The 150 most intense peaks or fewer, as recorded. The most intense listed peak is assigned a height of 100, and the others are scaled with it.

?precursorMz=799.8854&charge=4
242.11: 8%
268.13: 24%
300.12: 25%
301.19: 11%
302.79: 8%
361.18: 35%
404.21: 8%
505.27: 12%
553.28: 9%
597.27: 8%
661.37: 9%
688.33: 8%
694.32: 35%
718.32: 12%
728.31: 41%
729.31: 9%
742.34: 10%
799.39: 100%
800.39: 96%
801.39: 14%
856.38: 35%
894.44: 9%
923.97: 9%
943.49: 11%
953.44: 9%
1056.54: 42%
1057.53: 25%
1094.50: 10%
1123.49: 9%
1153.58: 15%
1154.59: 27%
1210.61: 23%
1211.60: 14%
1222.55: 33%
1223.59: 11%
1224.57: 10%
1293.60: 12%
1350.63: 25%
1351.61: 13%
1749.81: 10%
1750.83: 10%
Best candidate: not identified
Neutral mass: 3195.512 Da

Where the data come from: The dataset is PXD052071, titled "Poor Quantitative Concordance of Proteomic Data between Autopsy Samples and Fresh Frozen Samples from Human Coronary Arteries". Species: Homo sapiens. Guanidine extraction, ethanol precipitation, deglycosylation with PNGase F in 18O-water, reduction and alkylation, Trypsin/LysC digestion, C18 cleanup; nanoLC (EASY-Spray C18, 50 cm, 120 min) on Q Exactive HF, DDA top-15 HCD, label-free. Sample conditions: material: left anterior descending coronary artery, distal segment. Protein cleavage by trypsin. MS instrument: Q Exactive HF | fragmentation: HCD.